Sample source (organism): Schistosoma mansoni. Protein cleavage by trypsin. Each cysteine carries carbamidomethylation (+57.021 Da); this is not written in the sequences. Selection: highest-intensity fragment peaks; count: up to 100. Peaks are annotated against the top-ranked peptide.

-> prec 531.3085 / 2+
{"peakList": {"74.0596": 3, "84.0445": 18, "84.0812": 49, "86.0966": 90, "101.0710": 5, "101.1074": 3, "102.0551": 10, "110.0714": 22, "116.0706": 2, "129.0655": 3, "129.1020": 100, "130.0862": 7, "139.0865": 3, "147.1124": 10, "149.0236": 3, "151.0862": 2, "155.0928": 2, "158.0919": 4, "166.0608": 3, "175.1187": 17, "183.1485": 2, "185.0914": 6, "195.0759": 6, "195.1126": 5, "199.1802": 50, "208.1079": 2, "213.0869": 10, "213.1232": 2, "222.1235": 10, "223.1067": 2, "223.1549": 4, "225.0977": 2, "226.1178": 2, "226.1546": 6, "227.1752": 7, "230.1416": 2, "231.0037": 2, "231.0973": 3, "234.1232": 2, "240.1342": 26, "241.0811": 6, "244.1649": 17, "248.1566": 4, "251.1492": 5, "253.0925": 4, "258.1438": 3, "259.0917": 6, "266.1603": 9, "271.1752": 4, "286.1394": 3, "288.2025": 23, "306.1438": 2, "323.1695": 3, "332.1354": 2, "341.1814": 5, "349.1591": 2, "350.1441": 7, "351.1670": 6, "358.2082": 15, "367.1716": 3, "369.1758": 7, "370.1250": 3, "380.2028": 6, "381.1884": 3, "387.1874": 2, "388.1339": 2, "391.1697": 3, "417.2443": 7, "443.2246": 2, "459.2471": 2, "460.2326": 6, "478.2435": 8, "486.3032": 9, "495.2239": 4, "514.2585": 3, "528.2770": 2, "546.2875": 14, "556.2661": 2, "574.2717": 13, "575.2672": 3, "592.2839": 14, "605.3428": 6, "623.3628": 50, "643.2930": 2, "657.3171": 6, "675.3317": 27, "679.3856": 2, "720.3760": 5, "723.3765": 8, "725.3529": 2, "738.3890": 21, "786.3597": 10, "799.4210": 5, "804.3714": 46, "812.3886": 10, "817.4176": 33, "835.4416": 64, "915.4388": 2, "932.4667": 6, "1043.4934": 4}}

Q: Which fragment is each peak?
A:
147.1124: y1 +K
244.1649: y2 +P
358.2082: y3 +N
486.3032: y4 +K
623.3628: y5 +H
738.3890: y6 +D
835.4416: y7 +P
227.1752: b2 +LL
129.1020: y1-H2O
130.0862: y1-NH3
226.1546: y2-H2O
341.1814: y3-NH3
720.3760: y6-H2O
199.1802: a2
350.1441: PDH internal
380.2028: HKN internal
381.1884: DHK internal
478.2435: PDHK internal
592.2839: PDHKN internal
84.0812: immonium K-NH3
86.0966: immonium L/I
101.1074: immonium K
110.0714: immonium H

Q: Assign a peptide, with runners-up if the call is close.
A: LLPDHKNPK
Probability: 99%
Competing matches: none found
Another precursor seems to contribute: EKEEEEIR (2+), giving y1 175.1187, b2 258.1438, y2 288.2025, b3 387.1874, y3 417.2443, y4 546.2875, y5 675.3317, y6 804.3714, y7 932.4667